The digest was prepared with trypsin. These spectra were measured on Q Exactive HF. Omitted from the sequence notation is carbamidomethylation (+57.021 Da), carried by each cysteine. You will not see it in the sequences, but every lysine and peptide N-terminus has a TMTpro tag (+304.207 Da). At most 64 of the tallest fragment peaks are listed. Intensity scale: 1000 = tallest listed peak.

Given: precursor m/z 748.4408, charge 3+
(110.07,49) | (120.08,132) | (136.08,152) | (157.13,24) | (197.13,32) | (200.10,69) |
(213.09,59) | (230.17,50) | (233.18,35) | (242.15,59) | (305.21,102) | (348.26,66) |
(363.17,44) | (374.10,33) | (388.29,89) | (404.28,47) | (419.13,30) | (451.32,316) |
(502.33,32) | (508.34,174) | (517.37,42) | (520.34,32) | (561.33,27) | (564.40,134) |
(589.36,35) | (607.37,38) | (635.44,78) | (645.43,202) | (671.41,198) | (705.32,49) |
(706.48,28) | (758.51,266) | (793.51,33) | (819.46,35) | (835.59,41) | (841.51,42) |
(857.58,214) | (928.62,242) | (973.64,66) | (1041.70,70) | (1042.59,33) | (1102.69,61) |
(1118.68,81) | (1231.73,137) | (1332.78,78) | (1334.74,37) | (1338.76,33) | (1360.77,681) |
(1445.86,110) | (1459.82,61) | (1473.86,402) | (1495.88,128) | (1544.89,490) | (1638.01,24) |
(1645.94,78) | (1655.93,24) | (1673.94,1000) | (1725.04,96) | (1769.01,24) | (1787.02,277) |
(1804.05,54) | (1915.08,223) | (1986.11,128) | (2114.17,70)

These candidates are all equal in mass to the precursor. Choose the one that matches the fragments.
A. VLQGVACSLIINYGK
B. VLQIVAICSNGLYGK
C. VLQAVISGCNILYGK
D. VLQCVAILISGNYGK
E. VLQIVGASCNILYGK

VLQIVAICSNGLYGK, choice B. For the b and y ions, the match counts are 6 for A, 13 for B, 8 for C, 7 for D and 9 for E.

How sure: high
Labelled peaks: 136.08 -> Imm-Y, 305.21 -> intact tag, 404.28 -> b1, 419.13 -> internal-CSNG, 451.32 -> y1, 508.34 -> y2, 517.37 -> b2, 645.43 -> b3, 671.41 -> y3, 758.51 -> b4, 841.51 -> y5, 857.58 -> b5, 928.62 -> b6, 1041.70 -> b7, 1042.59 -> y7, 1459.82 -> b11